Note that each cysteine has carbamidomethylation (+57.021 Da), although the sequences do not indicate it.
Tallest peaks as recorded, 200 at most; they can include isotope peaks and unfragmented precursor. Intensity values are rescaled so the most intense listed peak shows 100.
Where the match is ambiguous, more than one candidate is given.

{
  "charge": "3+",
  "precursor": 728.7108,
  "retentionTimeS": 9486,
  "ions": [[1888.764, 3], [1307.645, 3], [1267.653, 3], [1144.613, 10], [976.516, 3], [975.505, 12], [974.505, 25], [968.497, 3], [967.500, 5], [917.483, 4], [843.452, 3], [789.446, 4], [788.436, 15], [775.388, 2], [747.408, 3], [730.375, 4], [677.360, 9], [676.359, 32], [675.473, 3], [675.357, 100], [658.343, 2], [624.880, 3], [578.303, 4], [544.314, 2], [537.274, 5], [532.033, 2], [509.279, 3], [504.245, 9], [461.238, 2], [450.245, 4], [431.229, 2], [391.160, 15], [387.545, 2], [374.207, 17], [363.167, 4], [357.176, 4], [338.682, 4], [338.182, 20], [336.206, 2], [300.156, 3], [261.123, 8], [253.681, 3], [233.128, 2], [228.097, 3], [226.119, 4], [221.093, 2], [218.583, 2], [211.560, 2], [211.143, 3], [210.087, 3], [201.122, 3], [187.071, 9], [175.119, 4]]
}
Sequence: [Carbamyl]-SPYLYPLYGLGEIPQGFAR [0.90]
Mods: carbamylation on the N-terminus
Monoisotopic mass: 2183.1051 Da
Intensity explained: 86%
Backbone bonds with an ion: 11 of 18
Species: Nematostella vectensis
Precursor neutral mass: 2183.111 Da
Order not fixed by the main ion series: S1-P2, Y5-Y8, G9-L10, G16-A18
Ion assignments:
- 175.119: y1
- 187.071: int(GE)
- 210.087: b2-H2O
- 211.143: int(PL)
- 221.093: int(YG)
- 226.119: int(PQ)
- 228.097: b2
- 233.128: int(PY-CO)
- 261.123: int(PY)
- 300.156: int(LGE)
- 338.182: y6++
- 338.682: y6++ isotope
- 357.176: int(GLGE)
- 363.167: a3
- 374.207: int(PYL)
- 391.160: b3
- 431.229: int(PLYG)
- 450.245: y4
- 504.245: b4
- 537.274: int(PYLY)
- 544.314: int(PLYGL)
- 578.303: y5
- 675.357: y6
- 676.359: y6 isotope
- 677.360: y6 2nd isotope
- 747.408: int(PYLYPL)
- 788.436: y7
- 789.446: y7 isotope
- 917.483: y8
- 974.505: y9
- 975.505: y9 isotope
- 976.516: y9 2nd isotope
- 1144.613: y11

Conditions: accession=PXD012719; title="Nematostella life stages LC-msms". Material from Nematostella vectensis was analysed. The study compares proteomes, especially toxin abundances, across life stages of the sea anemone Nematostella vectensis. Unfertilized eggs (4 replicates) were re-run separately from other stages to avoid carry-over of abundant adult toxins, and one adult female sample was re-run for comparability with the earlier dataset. Protease: trypsin. Fragmentation by HCD; spectra measured on Q Exactive.